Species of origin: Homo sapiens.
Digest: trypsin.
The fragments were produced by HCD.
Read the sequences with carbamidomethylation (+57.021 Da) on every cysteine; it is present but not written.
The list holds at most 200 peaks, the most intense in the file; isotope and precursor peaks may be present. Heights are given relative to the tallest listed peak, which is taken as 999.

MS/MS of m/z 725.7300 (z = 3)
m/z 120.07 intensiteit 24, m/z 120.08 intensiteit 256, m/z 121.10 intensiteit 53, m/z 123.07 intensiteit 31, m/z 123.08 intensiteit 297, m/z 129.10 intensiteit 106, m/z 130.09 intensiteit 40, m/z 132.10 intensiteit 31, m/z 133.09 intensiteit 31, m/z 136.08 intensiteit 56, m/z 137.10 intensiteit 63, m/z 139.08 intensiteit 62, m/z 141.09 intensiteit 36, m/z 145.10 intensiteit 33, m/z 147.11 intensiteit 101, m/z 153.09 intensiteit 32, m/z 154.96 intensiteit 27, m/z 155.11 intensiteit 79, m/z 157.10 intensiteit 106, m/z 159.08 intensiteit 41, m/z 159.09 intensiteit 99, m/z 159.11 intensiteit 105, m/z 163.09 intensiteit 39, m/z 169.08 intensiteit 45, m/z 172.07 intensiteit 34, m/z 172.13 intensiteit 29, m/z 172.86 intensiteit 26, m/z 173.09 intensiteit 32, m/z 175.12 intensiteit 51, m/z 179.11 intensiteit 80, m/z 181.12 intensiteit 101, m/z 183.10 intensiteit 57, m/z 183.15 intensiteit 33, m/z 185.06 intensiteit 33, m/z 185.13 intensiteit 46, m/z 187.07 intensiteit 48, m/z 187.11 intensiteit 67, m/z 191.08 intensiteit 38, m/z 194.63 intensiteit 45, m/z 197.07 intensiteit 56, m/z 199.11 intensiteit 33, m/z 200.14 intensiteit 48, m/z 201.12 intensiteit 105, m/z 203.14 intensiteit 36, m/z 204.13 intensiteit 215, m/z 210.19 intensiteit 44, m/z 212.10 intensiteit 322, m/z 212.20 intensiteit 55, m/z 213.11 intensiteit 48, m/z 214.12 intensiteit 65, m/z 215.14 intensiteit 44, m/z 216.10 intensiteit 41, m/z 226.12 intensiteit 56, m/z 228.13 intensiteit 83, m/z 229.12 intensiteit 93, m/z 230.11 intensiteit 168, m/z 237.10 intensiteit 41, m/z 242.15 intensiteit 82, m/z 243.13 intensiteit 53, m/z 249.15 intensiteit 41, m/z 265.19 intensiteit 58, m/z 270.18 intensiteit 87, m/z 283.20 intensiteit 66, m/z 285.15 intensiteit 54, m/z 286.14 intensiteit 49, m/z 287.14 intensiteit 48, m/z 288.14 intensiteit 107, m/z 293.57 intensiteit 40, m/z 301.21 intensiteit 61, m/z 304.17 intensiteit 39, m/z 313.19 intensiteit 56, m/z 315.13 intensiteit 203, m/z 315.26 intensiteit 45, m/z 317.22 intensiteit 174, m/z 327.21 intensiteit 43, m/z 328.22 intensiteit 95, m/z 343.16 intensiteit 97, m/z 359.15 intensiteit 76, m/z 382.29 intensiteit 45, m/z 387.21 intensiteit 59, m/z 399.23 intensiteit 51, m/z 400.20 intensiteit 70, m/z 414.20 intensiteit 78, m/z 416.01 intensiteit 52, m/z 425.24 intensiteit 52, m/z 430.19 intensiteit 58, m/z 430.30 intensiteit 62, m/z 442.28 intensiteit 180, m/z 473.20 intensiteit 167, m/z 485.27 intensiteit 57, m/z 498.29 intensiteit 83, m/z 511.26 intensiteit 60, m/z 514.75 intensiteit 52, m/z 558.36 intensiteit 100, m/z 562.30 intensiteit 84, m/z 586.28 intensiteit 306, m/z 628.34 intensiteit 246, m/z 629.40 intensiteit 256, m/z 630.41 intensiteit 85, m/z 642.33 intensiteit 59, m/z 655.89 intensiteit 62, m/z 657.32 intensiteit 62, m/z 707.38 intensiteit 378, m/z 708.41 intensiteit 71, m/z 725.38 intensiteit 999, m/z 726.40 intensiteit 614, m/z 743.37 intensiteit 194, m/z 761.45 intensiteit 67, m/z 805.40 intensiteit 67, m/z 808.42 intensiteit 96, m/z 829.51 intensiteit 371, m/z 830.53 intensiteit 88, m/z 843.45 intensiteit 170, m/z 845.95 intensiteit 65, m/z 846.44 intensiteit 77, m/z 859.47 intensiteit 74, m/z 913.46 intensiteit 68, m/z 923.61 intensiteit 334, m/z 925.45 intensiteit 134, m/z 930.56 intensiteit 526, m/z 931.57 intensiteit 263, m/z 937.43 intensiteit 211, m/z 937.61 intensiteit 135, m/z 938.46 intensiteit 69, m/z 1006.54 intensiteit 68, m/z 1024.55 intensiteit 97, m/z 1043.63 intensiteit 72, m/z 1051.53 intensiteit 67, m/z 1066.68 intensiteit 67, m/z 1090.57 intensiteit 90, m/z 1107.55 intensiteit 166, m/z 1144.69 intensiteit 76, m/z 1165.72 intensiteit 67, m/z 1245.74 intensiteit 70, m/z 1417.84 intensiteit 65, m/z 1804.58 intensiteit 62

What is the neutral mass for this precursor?
By the relation M = (m/z − 1.00728) × 3, M is 2174.168 Da.

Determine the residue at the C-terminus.
That is lysine (K).

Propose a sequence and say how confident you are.
[Carbamyl]-SVENLATATTTLTSLAQLLGK
Estimated probability: 99%

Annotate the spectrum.
129.10 -> y1-H2O; 130.09 -> y1-NH3; 147.11 -> y1; 159.11 -> y3^2+; 187.11 -> y2-NH3; 204.13 -> y2; 212.10 -> b2-H2O; 213.11 -> b2-H2O 13C; 230.11 -> b2; 313.19 -> internal LAQ; 317.22 -> y3; 343.16 -> internal VEN; 359.15 -> b3; 430.30 -> y4; 473.20 -> b4; 558.36 -> y5; 586.28 -> b5; 629.40 -> y6; 630.41 -> y6 13C; 657.32 -> b6; 829.51 -> y8; 930.56 -> y9; 1043.63 -> y10; 1144.69 -> y11; 1245.74 -> y12; 1417.84 -> y14

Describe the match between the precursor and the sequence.
Using the theoretical m/z of 725.7338, one obtains an error of -5.2 ppm.

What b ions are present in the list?
b2, b3, b4, b5 and b6.

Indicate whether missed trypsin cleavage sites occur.
None.